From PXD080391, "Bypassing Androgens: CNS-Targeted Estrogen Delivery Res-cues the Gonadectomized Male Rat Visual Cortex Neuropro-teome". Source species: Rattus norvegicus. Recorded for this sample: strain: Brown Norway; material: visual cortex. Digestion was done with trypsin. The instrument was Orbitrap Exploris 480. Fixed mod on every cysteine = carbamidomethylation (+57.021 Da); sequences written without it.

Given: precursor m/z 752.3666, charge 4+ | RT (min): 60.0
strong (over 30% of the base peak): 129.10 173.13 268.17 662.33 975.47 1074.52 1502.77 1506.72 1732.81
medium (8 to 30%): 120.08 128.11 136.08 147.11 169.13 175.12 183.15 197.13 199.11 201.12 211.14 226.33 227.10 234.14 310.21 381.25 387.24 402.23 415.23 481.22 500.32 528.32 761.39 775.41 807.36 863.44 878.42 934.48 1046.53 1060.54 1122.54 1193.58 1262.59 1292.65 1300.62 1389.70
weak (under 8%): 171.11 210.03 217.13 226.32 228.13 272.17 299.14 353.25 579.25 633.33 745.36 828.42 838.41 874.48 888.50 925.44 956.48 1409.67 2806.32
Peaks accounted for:
y1 175.12
y5 633.33
y6 761.39
y7 874.48
y9 1060.54
y11 1262.59
y12 1409.67
y13 1506.72
y15 1732.81
y25 2806.32
b2 201.12
y13-NH3^2+ 745.36
a2 173.13
int GPL 268.17
int PSQEH 579.25
Imm-F 120.08
Best match: VTPSQEHLDGPLPEPFSN[Deamidated]GEIQKENSR (0.85)
Modified residues: deamidation on N18 | Chemical formula: C129H200N36O47 | Calculated mass: 3005.4367 Da | Intensity explained: 28% | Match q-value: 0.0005 | Source protein: Na(+)/H(+) exchange regulatory cofactor NHE-RF1 (Nherf1, Q9JJ19) | Precursor neutral mass: 3005.437 Da | Residues whose order the peaks leave open: V1-T2, P3-L12, P13-E14, S17-N18, G19-E20, K23-S26